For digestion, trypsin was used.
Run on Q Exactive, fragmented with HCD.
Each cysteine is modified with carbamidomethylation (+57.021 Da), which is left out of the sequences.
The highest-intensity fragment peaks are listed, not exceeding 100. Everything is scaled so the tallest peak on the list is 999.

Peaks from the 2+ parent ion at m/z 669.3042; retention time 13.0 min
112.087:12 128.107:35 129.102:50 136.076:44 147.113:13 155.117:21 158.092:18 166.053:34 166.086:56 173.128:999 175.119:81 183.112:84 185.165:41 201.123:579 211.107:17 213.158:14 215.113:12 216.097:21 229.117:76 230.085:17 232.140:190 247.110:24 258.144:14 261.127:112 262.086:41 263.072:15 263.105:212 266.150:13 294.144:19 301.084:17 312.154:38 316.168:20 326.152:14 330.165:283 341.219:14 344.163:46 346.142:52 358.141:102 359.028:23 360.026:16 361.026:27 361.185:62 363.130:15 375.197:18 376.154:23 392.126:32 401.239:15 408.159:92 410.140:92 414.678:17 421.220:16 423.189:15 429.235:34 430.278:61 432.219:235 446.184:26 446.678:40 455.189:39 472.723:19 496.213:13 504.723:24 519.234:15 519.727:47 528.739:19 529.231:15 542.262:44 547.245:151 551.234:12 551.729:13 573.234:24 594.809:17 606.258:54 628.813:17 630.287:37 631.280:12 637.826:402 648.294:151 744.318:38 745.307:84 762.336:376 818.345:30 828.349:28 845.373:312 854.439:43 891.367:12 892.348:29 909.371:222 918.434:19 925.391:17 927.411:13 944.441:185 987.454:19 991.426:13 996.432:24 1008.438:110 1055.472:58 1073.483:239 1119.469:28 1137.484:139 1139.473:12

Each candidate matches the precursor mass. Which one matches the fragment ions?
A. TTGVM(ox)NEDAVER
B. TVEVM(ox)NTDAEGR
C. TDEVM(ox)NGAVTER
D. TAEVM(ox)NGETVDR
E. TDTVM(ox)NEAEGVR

TVEVM(ox)NTDAEGR, option B. Matched b and y ions by option: 1 for A, 15 for B, 1 for C, 1 for D and 1 for E.

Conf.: 0.99
Peak annotations: 112.087: R-NH3 immonium, 158.092: y1-NH3, 173.128: a2, 175.119: y1, 183.112: b2-H2O, 201.123: b2, 211.107: internal VE-H2O, 215.113: y2-NH3, 216.097: internal NT, 229.117: internal VE, 232.140: y2, 247.110: internal VM(ox), 262.086: internal M(ox)N, 312.154: b3-H2O, 330.165: b3, 358.141: internal EVM(ox)-H2O, 361.185: y3, 363.130: internal M(ox)NT, 376.154: internal EVM(ox), 401.239: a4, 423.189: y8-CH4SO++, 429.235: b4, 432.219: y4, 446.184: y8-H2O++, 446.678: y8-NH3++, 455.189: y8++, 472.723: y9-CH4SO++, 496.213: y9-NH3++, 504.723: y9++, 529.231: y5-H2O, 547.245: y5, 630.287: y6-H2O, 648.294: y6, 745.307: y7-NH3, 762.336: y7, 845.373: y8-CH4SO, 891.367: y8-H2O, 892.348: y8-NH3, 909.371: y8, 944.441: y9-CH4SO, 1008.438: y9, 1073.483: y10-CH4SO, 1119.469: y10-H2O, 1137.484: y10